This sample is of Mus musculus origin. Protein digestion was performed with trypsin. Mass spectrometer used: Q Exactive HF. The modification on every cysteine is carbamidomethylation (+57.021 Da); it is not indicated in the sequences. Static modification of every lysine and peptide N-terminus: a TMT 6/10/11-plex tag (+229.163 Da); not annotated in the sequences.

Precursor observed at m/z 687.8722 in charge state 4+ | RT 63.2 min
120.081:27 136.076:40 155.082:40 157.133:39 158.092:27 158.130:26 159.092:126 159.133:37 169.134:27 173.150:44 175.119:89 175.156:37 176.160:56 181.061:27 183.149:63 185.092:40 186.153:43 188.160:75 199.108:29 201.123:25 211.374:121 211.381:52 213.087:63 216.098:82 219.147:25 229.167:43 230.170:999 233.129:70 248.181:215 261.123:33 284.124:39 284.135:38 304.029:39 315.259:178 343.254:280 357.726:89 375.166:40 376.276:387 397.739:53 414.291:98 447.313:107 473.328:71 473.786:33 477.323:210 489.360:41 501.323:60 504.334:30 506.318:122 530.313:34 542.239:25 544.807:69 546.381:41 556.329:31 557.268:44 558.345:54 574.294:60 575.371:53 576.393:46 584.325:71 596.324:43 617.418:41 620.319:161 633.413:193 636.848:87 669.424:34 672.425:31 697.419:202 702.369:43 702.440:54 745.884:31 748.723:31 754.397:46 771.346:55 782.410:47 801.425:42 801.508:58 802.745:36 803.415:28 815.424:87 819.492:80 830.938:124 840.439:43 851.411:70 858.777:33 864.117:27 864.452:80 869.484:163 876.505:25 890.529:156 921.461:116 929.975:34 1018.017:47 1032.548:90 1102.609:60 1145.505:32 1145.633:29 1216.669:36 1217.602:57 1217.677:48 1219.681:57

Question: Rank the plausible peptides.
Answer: IASGRPYNPSMSRPDAWGVTK - almost certain

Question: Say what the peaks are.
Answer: 136.076 is imm(Y) | 159.092 is imm(W) | 185.092 is internal-PS | 201.123 is internal-VT | 213.087 is internal-PD | 216.098 is internal-ASG | 230.170 is tag ion | 233.129 is internal-PY-CO | 261.123 is internal-PY | 284.124 is internal-PDA | 315.259 is a1 | 343.254 is b1 | 357.726 is b5++ | 375.166 is internal-PYN | 376.276 is y1 | 397.739 is b6-NH3++ | 414.291 is b2 | 473.328 is a3 | 477.323 is y2 | 501.323 is b3 | 544.807 is b8++ | 558.345 is b4 | 576.393 is y3 | 584.325 is b9-H2O++ | 620.319 is b15+++ | 633.413 is y4 | 636.848 is b10++ | 697.419 is b5-NH3 | 702.369 is b11++ | 745.884 is b12++ | 782.410 is y12++ | 802.745 is y20+++ | 815.424 is b13-NH3++ | 819.492 is y5 | 830.938 is y13++ | 890.529 is y6 | 921.461 is b15-NH3++ | 929.975 is b15++ | 1018.017 is y16++ | 1102.609 is y8

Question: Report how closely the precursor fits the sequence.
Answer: m/z (calc) = 687.8719; error = +0.5 ppm.

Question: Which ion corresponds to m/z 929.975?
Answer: m/z: 929.975 | Ion: b15++ | Description: the first 15 residues (IASGRPYNPSMSRPD), charge 2+

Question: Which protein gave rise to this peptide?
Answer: Betaine--homocysteine S-methyltransferase 1 (Bhmt, O35490), residues 357 to 377.

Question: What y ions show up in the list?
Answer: y1, y2, y3, y4, y5, y6, y8, y12, y13, y16 and y20.